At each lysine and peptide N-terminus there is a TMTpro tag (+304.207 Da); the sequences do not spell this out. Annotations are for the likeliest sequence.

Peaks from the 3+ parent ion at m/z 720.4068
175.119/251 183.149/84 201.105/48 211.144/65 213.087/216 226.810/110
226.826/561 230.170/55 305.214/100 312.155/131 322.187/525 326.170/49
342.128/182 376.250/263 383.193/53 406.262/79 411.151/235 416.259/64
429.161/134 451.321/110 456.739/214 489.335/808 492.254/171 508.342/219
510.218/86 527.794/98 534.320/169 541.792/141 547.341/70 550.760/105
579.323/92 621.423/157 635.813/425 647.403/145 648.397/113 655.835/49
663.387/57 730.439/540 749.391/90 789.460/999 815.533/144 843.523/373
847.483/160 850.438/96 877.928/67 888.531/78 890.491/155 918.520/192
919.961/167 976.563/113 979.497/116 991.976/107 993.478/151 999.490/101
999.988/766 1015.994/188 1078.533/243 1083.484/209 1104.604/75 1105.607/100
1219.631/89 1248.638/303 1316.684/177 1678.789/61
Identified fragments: 175.119 [y1 +R] | 416.259 [y3 +LQ] | 579.323 [y4 +Y] | 789.460 [y6 +PL] | 888.531 [y7 +V] | 1104.604 [y9 +ES] | 1219.631 [y10 +D] | 1316.684 [y11 +P] | 376.250 [b1 +A] | 489.335 [b2 +I] | 730.439 [b5 +PSG] | 843.523 [b6 +I] | 815.533 [a6] | 326.170 [internal-IPD] | 342.128 [internal-PDE] | 383.193 [internal-GIPD] | 429.161 [internal-PDES] | 305.214 [intact tag] | 1105.607 [y9 13C]
Proposed peptide: AIPSGIPDESVPLYLQR
Estimated probability: 99%
Modified residues: only the fixed ones | Monoisotopic mass: 2158.1959 Da | Error: +1.3 ppm | Bond coverage: 11 of 16 | Termini: one end was not made by the enzyme

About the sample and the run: Proteins were cut into peptides with trypsin. The peptides were measured on Orbitrap Fusion Lumos.